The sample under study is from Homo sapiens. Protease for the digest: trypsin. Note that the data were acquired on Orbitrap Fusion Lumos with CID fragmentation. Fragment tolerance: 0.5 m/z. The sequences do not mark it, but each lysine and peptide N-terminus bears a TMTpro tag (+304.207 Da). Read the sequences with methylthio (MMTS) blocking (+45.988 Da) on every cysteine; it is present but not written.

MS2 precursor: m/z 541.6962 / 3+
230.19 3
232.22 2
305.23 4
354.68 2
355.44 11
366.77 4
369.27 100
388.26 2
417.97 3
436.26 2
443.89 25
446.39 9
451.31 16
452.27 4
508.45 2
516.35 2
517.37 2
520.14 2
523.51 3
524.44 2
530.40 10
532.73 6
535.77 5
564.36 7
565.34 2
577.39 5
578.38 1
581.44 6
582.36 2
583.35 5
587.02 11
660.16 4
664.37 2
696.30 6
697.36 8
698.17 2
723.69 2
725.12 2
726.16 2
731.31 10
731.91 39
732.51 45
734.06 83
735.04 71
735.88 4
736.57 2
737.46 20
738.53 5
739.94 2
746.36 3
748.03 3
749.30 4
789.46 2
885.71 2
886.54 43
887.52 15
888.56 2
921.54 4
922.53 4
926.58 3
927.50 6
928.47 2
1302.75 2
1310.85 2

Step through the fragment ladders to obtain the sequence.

In neutral form, the 3+ precursor at m/z 541.6962 has a mass of 1622.067 Da.

The y series goes from the C-terminus, and its starting value is water plus a proton (19.018):
y1 451.31: +432.29 = K(+304.21)
y2 564.36: +113.05 = L/I
y4 732.51: +168.15 = possibly A + P
y5 789.46: +56.95 = G
y6 886.54: +97.08 = P
Final y -> MH+: 736.53 = K(+304.21) with the terminal +304.21

These singly charged ions give only part of the sequence: KPG[gap 168.15]LK. Each L may be isoleucine.

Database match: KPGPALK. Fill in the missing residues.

- PA: calculated 168.090, observed 168.15
The peptide's calculated mass is 1622.070 Da.

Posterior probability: 90%
Peaks accounted for:
y1+ 451.31
y2+ 564.36
y4+ 732.51
y4++ 366.77
y5+ 789.46
y6+ 886.54
y6++ 443.89
b1+ 737.46
b1++ 369.27
b2++ 417.97
b3++ 446.39
b5++ 530.40
b6++ 587.02
p-H2O+++ 535.77
y1+ isotope 452.27
y2+ isotope 565.34
b1+ isotope 738.53
y6+ isotope 887.52